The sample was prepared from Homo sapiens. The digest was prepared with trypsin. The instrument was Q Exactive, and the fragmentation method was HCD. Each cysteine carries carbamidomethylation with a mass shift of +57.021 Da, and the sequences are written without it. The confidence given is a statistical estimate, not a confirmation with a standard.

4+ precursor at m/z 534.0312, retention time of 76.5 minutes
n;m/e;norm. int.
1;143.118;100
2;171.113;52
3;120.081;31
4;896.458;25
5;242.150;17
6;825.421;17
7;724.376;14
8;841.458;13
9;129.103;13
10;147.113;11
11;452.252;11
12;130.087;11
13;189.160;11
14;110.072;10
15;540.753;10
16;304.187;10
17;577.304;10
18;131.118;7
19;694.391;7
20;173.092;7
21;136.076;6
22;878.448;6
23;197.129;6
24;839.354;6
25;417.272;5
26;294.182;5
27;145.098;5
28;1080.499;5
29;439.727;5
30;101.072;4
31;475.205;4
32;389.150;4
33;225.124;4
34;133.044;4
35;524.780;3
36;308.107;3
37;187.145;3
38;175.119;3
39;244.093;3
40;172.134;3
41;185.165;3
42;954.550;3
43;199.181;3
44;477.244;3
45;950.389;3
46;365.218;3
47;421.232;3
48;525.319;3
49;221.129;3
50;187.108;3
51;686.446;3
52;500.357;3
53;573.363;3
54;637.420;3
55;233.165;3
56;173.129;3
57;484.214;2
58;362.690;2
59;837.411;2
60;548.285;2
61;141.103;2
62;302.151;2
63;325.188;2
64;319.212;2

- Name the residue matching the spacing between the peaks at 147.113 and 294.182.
  Peak-to-peak difference 147.069; matches phenylalanine (F), residue mass 147.068.

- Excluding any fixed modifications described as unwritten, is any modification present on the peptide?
  Yes, the peptide bears a diglycine remnant of ubiquitin on K13.

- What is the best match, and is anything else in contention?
  LQEEHSLQDVIFK[GG]SAFK, near certain, 99%

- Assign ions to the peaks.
  y(1) = 147.11 | y(2) = 294.18 | y(3) = 365.22 | y(4) = 452.25 | y(5) = 694.39 | y(6) = 841.46 | y(6)(2+) = 421.23 | y(7) = 954.55 | b(2) = 242.15 | b(7) = 837.41 | b(9) = 1080.50 | b(9)(2+) = 540.75 | y(1)-H2O = 129.10 | y(1)-NH3 = 130.09 | b(2)-NH3 = 225.12 | internal-FK[GG]S = 477.24 | internal-FK[GG]SA = 548.29 | Q immonium = 101.07 | H immonium = 110.07 | F immonium = 120.08